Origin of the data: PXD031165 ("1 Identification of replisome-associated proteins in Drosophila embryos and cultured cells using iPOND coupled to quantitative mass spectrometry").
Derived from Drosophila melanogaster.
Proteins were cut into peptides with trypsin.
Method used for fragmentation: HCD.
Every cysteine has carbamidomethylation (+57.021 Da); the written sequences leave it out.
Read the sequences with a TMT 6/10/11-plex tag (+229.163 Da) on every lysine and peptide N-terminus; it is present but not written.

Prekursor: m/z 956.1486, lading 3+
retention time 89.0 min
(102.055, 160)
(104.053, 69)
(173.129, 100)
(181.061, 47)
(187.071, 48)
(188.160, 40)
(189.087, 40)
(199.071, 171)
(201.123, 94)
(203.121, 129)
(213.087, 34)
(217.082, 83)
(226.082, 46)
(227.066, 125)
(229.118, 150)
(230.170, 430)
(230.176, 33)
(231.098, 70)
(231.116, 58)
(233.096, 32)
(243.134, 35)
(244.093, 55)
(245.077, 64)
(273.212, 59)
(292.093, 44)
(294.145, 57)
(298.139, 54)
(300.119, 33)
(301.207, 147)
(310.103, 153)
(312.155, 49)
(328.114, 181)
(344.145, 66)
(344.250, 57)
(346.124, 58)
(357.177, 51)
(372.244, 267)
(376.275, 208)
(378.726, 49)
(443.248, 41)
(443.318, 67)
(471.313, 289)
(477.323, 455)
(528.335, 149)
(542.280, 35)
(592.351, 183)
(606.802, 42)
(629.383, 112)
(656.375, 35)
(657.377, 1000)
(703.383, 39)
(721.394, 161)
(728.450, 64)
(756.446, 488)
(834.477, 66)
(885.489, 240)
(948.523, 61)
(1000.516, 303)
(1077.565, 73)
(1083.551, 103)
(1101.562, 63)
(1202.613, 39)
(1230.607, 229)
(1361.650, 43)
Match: AAVGEVEDTEMVESIENLEDTK
Chance of being right: 99%
Modified residues: only the fixed ones | Monoisotopic mass: 2865.4207 Da | Error: +1.1 ppm | Matched intensity: 91% | Bonds covered: 18 of 21 | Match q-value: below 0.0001 | Source protein: DNA replication licensing factor Mcm2 (Mcm2, P49735) | Protein positions: 142-163 | Organism: Drosophila melanogaster | Neutral mass: 2865.424 Da
Matched peaks: 376.275 y1; 477.323 y2; 592.351 y3; 721.394 y4; 834.477 y5; 948.523 y6; 1077.565 y7; 301.207 b1; 372.244 b2; 471.313 b3; 528.335 b4; 657.377 b5; 756.446 b6; 885.489 b7; 1000.516 b8; 1101.562 b9; 1230.607 b10; 1361.650 b11; 703.383 y4-18; 1083.551 b9-18; 273.212 a1; 344.250 a2; 443.318 a3; 629.383 a5; 728.450 a6; 1202.613 a10; 173.129 internal-SI-28; 187.071 internal-GE; 189.087 internal-DT-28; 199.071 internal-DT-18; 201.123 internal-SI; 203.121 internal-MV-28; 213.087 internal-TE-18; 217.082 internal-DT; 226.082 internal-EN-18; 227.066 internal-ED-18; 229.118 internal-EV; 231.098 internal-TE; 231.116 internal-MV; 243.134 internal-IE; 244.093 internal-EN; 245.077 internal-ED; 328.114 internal-EDT-18; 344.145 internal-VED; 346.124 internal-EDT; 357.177 internal-IEN; 102.055 Imm-E; 104.053 Imm-M; 230.170 whole tag